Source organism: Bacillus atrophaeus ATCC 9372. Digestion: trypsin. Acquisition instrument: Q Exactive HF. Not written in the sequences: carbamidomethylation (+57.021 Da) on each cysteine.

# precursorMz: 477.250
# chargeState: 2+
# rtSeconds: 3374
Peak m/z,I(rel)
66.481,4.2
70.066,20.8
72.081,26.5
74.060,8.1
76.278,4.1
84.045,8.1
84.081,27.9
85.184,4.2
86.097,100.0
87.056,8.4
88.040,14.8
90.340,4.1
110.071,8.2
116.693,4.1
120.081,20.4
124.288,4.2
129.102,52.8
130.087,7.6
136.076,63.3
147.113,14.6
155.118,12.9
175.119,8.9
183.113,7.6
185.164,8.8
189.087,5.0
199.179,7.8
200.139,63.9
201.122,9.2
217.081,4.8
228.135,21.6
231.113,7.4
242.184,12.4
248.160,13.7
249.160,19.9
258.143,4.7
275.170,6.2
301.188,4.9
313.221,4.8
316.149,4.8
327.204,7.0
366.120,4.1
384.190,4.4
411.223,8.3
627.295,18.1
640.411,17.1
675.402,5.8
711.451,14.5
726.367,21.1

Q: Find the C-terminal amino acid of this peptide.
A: That is lysine (K).

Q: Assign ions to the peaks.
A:
| m/z | ion |
|---|---|
| 147.11 | y_1+ +K |
| 248.16 | y_2+ +T |
| 411.22 | y_3+ +Y |
| 627.30 | y_5+ +TD |
| 726.37 | y_6+ +V |
| 228.14 | b_2+ +NL |
| 327.20 | b_3+ +V |
| 129.10 | y_1-H2O+ |
| 130.09 | y_1-NH3+ |
| 87.06 | a_1+ |
| 200.14 | a_2+ |
| 183.11 | internal VT-H2O |
| 189.09 | internal TD-CO |
| 201.12 | internal VT |
| 217.08 | internal TD |
| 316.15 | internal VTD |
| 72.08 | immonium V |
| 74.06 | immonium T |
| 84.08 | immonium K-NH3 |
| 86.10 | immonium L/I |
| 88.04 | immonium D |
| 136.08 | immonium Y |

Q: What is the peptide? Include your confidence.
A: NLVTDYTK - 99%

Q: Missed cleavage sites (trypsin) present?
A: No site was missed.